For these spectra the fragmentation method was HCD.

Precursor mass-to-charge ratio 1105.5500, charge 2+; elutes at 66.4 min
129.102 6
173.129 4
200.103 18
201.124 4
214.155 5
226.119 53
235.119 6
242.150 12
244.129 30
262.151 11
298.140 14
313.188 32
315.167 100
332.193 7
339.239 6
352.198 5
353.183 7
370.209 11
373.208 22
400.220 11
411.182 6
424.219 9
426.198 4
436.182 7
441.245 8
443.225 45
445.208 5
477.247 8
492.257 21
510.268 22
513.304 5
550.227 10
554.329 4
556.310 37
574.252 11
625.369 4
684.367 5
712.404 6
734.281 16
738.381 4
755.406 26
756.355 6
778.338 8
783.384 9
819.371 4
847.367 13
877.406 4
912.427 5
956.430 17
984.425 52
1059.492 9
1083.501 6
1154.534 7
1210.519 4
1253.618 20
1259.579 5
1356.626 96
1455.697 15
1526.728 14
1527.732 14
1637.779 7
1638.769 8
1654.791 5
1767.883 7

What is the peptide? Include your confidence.
1. [+43.0058]-SLAQLQAVPAEFEC[+57.0215]IHPEK [99%]

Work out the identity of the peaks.
373.208: y3
510.268: y4
783.384: y6
912.427: y7
1059.492: y8
1259.579: y10
1356.626: y11
1455.697: y12
1526.728: y13
1654.791: y14
1767.883: y15
244.129: b2
315.167: b3
443.225: b4
556.310: b5
684.367: b6
755.406: b7
129.102: y1-H2O
492.257: y4-H2O
1637.779: y14-NH3
226.119: b2-H2O
426.198: b4-NH3
738.381: b7-NH3
200.103: int(AQ)
214.155: int(QL-CO)
235.119: int(HP)
242.150: int(QL)
298.140: int(PAE)
313.188: int(LAQ)
370.209: int(QLQ)
411.182: int(C[+57.0215]IH)
441.245: int(AQLQ)
445.208: int(PAEF)
477.247: int(IHPE)
574.252: int(PAEFE)
734.281: int(PAEFEC[+57.0215])
1527.732: y13 M+1
1638.769: y14-NH3 M+1

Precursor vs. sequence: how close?
m/z (calc) = 1105.5492; error = +0.8 ppm.

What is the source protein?
Copine-1 (CPNE1, Q99829), residues 230 to 248.